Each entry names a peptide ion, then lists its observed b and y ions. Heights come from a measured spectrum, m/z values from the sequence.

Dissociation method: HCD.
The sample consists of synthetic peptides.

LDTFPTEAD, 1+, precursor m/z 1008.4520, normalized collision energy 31
134.045   10 [y1]
205.082   6 [y2]
229.118   17 [b2]
330.166   28 [b3]
334.124   10 [y3]
435.172   9 [y4]
477.234   3 [b4]
532.225   100 [y5]
679.293   7 [y6]

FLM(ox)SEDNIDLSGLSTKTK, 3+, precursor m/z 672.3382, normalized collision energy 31
147.113   15 [y1]
248.160   18 [y2]
261.160   39 [b2]
339.213   3 [y6^2+]
367.724   6 [y7^2+]
376.255   15 [y3]
408.195   28 [b3]
411.240   13 [y8^2+]
467.782   9 [y9^2+]
477.303   15 [y4]
495.227   2 [b4]
525.295   11 [y10^2+]
564.335   51 [y5]
581.838   2 [y11^2+]
624.270   8 [b5]
638.859   6 [y12^2+]
677.419   15 [y6]
696.372   11 [y13^2+]
734.441   58 [y7]
739.297   13 [b6]
760.894   6 [y14^2+]
804.410   32 [y15^2+]
821.473   100 [y8]
853.340   28 [b7]
877.927   39 [y16^2+]
934.557   37 [y9]
934.951   2 [b17^2+]
966.424   6 [b8]
1049.584   66 [y10]
1081.451   14 [b9]
1162.668   8 [y11]
1276.711   7 [y12]
1391.738   6 [y13]
1520.780   3 [y14]

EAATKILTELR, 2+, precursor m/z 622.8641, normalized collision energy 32
175.119   9 [y1]
201.087   18 [b2]
272.124   13 [b3]
288.203   32 [y2]
373.172   9 [b4]
417.246   6 [y3]
436.782   12 [y7^2+]
487.306   12 [y8^2+]
501.267   6 [b5]
518.293   26 [y4]
522.824   15 [y9^2+]
558.343   17 [y10^2+]
614.351   44 [b6]
631.377   78 [y5]
727.435   5 [b7]
744.461   100 [y6]
872.556   42 [y7]
957.525   3 [b9]
973.604   29 [y8]
1044.641   16 [y9]

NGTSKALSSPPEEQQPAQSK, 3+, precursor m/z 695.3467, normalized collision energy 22
147.113   2 [y1]
172.072   1 [b2]
234.145   9 [y2]
273.119   2 [b3]
362.203   2 [y3]
393.709   2 [y7^2+]
423.719   2 [b9^2+]
433.241   1 [y4]
458.230   2 [y8^2+]
472.246   4 [b10^2+]
520.772   1 [b11^2+]
530.293   34 [y5]
559.283   1 [b6]
571.278   3 [y10^2+]
585.293   4 [b12^2+]
619.804   100 [y11^2+]
649.815   6 [b13^2+]
658.352   9 [y6]
663.320   11 [y12^2+]
672.367   5 [b7]
706.836   3 [y13^2+]
713.844   8 [b14^2+]
759.400   7 [b8]
777.873   22 [b15^2+]
786.410   6 [y7]
846.432   40 [b9]
861.918   3 [b17^2+]
906.460   6 [y17^2+]
915.453   5 [y8]
925.948   8 [b18^2+]
943.484   1 [b10]
956.984   4 [y18^2+]
969.464   2 [b19^2+]
985.495   1 [y19^2+]
1044.496   4 [y9]
1141.548   18 [y10]
1169.580   3 [b12]
1238.601   2 [y11]
1298.622   2 [b13]

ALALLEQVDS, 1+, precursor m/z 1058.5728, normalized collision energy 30
185.128   25 [b2]
221.077   7 [y2]
256.166   94 [b3]
320.145   2 [y3]
369.250   100 [b4]
448.204   8 [y4]
482.334   34 [b5]
577.246   3 [y5]
611.376   28 [b6]
690.330   4 [y6]
739.435   14 [b7]
838.503   12 [b8]

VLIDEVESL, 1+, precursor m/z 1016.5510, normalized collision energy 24
213.160   7 [b2]
219.134   1 [y2]
326.244   5 [b3]
348.177   5 [y3]
441.271   15 [b4]
447.245   4 [y4]
570.313   77 [b5]
576.288   6 [y5]
669.382   100 [b6]
691.314   10 [y6]
798.424   82 [b7]
804.399   10 [y7]
885.456   41 [b8]

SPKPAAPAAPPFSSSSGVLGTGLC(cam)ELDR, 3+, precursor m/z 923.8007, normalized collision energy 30
157.097   2 [b3^2+]
175.119   15 [y1]
185.092   2 [b2]
290.146   6 [y2]
313.187   6 [b3]
325.187   3 [b7^2+]
396.224   8 [b9^2+]
403.230   6 [y3]
444.751   3 [b10^2+]
481.277   2 [b5]
552.314   31 [b6]
566.811   2 [b12^2+]
567.285   4 [y10^2+]
610.327   3 [b13^2+]
692.303   15 [y5]
697.359   3 [b15^2+]
720.404   9 [b8]
732.362   6 [y14^2+]
740.875   3 [b16^2+]
769.386   15 [b17^2+]
791.441   85 [b9]
805.387   13 [y6]
818.920   20 [b18^2+]
862.409   31 [y7]
875.462   11 [b19^2+]
888.494   3 [b10]
903.973   3 [b20^2+]
941.454   3 [y18^2+]
963.456   21 [y8]
989.981   74 [y19^2+]
1020.478   100 [y9]
1132.615   3 [b12]
1133.562   74 [y10]
1232.630   8 [y11]
1289.652   17 [y12]
1376.684   13 [y13]
1463.716   8 [y14]
1637.780   6 [y16]

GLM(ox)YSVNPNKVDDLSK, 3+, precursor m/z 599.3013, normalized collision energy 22
171.113   30 [b2]
318.148   33 [b3]
347.229   3 [y3]
481.212   3 [b4]
508.275   10 [y9^2+]
565.296   10 [y10^2+]
568.244   3 [b5]
577.283   2 [y5]
614.830   17 [y11^2+]
658.346   37 [y12^2+]
676.351   2 [y6]
739.878   100 [y13^2+]
813.396   77 [y14^2+]

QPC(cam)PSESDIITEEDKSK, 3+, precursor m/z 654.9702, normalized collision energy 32
147.113   6 [y1]
226.119   6 [b2]
234.145   9 [y2]
362.240   13 [y3]
418.703   16 [y7^2+]
475.245   4 [y8^2+]
477.267   8 [y4]
606.309   21 [y5]
632.817   4 [y11^2+]
735.352   24 [y6]
740.854   6 [y13^2+]
789.381   44 [y14^2+]
836.400   100 [y7]
869.396   13 [y15^2+]
901.336   14 [b8]
949.484   37 [y8]
1014.420   11 [b9]
1062.568   5 [y9]

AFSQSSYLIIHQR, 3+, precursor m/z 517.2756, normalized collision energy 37
175.119   22 [y1]
219.113   26 [b2]
220.622   10 [y3^2+]
303.178   23 [y2]
306.145   4 [b3]
333.706   5 [y5^2+]
390.248   8 [y6^2+]
440.236   67 [y3]
471.780   5 [y7^2+]
515.296   5 [y8^2+]
553.320   100 [y4]
558.812   10 [y9^2+]
622.841   1 [y10^2+]
666.405   86 [y5]
779.489   54 [y6]
942.552   27 [y7]
1029.584   24 [y8]
1116.616   44 [y9]

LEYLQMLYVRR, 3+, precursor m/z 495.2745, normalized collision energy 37
175.119   36 [y1]
243.134   23 [b2]
331.220   2 [y2]
353.722   5 [y5^2+]
406.197   6 [b3]
419.242   14 [y6^2+]
483.271   28 [y7^2+]
539.813   45 [y8^2+]
593.352   7 [y4]
621.345   100 [y9^2+]
685.866   48 [y10^2+]
706.436   7 [y5]
837.476   12 [y6]
965.535   6 [y7]

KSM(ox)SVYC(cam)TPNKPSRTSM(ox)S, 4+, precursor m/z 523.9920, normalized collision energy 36
106.050   14 [y1]
216.134   3 [b2]
253.085   3 [y2]
275.139   5 [b5^2+]
356.670   5 [b6^2+]
363.170   7 [b3]
374.185   5 [y10^3+]
391.179   8 [y7^2+]
450.202   24 [b4]
455.227   9 [y8^2+]
461.211   1 [y12^3+]
512.248   8 [y9^2+]
515.566   1 [y13^3+]
549.270   84 [b5]
560.774   100 [y10^2+]
611.298   50 [y11^2+]
614.294   4 [b16^3+]
663.306   5 [b17^3+]
691.314   42 [y12^2+]
712.333   28 [b6]
772.845   30 [y13^2+]
781.351   59 [y7]
872.364   4 [b7]
909.446   4 [y8]
1023.489   1 [y9]
1120.542   5 [y10]

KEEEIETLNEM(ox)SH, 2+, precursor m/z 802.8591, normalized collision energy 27
156.077   100 [y1]
243.109   49 [y2]
258.145   21 [b2]
387.187   26 [b3]
390.144   27 [y3]
516.230   36 [b4]
519.187   19 [y4]
629.314   53 [b5]
633.230   52 [y5]
746.314   29 [y6]
758.357   36 [b6]
847.361   62 [y7]
859.404   23 [b7]
972.488   29 [b8]
976.404   86 [y8]
1086.531   15 [b9]
1089.488   44 [y9]
1218.531   15 [y10]
1347.573   33 [y11]
1362.609   10 [b11]
1449.641   11 [b12]